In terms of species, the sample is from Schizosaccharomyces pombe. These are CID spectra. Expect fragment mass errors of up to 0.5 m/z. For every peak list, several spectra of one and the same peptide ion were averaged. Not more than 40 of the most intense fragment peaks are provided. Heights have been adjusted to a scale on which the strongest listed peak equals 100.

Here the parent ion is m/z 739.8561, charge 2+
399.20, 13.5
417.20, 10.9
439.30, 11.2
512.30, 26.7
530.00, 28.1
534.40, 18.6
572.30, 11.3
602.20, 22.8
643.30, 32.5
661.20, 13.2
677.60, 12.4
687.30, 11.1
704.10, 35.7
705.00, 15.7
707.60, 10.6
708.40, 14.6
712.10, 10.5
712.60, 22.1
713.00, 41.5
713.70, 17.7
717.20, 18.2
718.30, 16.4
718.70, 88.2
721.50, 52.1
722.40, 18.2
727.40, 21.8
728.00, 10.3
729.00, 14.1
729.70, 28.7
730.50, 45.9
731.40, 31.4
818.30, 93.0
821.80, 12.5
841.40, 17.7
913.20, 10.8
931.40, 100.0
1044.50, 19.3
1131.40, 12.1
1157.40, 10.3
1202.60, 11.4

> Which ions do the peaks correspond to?
439.30: y3 +YEK, 602.20: y4 +Y, 818.30: y6 +SE, 931.40: y7 +L, 1044.50: y8 +I, 1131.40: y9 +S, 1202.60: y10 +A, 661.20: b6, 417.20: b4-18, 643.30: b6-18, 730.50: parent-18(2+)

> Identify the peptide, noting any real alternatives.
EFASILSEYYEK [0.99]

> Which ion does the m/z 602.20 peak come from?
The peak at m/z 602.20 belongs to y4, i.e. the last 4 residues (YYEK), charge 1+.

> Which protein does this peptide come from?
Cell division control protein 45 homolog (sna41, O74113), residues 211 to 222.

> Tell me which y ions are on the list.
y3, y4, y6, y7, y8, y9 and y10.